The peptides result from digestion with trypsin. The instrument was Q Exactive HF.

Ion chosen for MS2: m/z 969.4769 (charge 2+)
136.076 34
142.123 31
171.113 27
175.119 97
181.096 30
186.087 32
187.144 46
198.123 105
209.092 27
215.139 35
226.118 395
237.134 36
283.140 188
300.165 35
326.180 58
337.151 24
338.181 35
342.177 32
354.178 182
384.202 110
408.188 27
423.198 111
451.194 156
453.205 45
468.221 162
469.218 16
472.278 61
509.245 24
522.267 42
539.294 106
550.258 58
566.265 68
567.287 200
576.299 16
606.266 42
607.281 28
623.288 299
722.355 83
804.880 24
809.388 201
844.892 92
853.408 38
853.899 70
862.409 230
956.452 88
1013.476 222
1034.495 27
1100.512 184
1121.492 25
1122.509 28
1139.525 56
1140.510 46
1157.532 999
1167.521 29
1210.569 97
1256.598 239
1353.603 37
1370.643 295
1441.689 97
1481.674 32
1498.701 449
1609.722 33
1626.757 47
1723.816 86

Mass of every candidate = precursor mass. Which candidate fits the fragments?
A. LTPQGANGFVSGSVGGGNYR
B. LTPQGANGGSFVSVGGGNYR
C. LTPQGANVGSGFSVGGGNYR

Selected: C, LTPQGANVGSGFSVGGGNYR. Matched b and y ions: 15 for A, 15 for B and 19 for C.

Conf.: very strong, 99%
Explained peaks: y1 175.12; y2 338.18; y4 509.25; y5 566.27; y6 623.29; y7 722.36; y8 809.39; y9 956.45; y10 1013.48; y11 1100.51; y12 1157.53; y13 1256.60; y14 1370.64; y15 1441.69; y16 1498.70; y17 1626.76; y18 1723.82; y18++ 862.41; b2 215.14; y6-NH3 606.27; y12-H2O 1139.53; y12-NH3 1140.51; y14-NH3 1353.60; y16-NH3 1481.67; y17-NH3 1609.72; y17-H2O++ 804.88; y18-H2O++ 853.41; y18-NH3++ 853.90; a2 187.14; internal QG 186.09; internal PQ-CO 198.12; internal PQ 226.12; internal PQG 283.14; internal GANV 342.18; internal PQGA 354.18; internal PQGAN 468.22; internal PQGANV 567.29; Imm-Y 136.08